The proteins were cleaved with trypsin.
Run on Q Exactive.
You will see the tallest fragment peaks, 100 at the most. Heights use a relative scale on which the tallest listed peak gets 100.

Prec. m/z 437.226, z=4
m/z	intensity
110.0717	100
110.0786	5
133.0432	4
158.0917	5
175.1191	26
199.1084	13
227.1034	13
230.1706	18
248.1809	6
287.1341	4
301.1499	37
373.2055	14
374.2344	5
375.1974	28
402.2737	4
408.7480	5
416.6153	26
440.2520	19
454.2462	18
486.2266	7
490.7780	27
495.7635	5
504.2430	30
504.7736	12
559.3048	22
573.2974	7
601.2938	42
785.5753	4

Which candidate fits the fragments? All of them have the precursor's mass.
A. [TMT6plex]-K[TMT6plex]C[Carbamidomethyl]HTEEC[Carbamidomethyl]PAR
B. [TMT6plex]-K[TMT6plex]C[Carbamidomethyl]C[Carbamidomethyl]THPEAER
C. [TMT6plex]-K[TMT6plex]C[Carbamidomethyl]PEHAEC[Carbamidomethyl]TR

Answer: B
Matched b and y ion counts: 2 for A, 9 for B and 2 for C.

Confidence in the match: almost certain
Labelled peaks: 175.1191 [y1]; 375.1974 [y3]; 504.2430 [y4]; 601.2938 [y5]; 301.1499 [y5++]; 374.2344 [b2++]; 454.2462 [b3++]; 504.7736 [b4++]; 573.2974 [b5++]; 158.0917 [y1-NH3]; 287.1341 [y2-NH3]; 486.2266 [y4-H2O]; 495.7635 [b4-H2O++]; 199.1084 [internal PE-CO]; 227.1034 [internal PE]; 110.0717 [immonium H]; 133.0432 [immonium C(cam)]; 230.1706 [tag ion]